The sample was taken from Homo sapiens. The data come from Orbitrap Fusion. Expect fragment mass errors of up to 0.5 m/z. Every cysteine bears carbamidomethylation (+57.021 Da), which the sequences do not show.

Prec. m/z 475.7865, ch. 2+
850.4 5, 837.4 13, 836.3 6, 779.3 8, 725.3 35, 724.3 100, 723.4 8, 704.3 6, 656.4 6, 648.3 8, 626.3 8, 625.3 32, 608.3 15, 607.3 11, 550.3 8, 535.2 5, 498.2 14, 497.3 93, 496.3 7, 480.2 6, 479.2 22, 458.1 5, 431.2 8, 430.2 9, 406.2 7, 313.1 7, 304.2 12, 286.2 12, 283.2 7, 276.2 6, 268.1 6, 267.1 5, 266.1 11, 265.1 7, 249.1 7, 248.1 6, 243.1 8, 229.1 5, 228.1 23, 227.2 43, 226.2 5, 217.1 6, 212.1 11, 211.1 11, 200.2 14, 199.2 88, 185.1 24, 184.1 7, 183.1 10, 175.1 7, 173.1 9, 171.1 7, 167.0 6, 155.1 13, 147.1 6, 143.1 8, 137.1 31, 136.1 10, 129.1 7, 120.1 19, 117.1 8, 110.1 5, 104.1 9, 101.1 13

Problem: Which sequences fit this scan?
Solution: LIVQPNTR(+10.01) (prob. 99%)

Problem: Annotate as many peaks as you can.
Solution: 185.1: y1 | 286.2: y2 | 497.3: y4 | 625.3: y5 | 313.1: y5^2 | 724.3: y6 | 837.4: y7 | 227.2: b2 | 167.0: y1-18 | 268.1: y2-18 | 479.2: y4-18 | 607.3: y5-18 | 608.3: y5-17 | 304.2: y5-18^2 | 648.3: b6-17 | 199.2: a2 | 498.2: y4 13C | 626.3: y5 13C | 725.3: y6 13C

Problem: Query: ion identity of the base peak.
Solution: Ion: y6. m/z: 724.3. Corresponds to the last 6 residues (VQPNTR), charge 1+.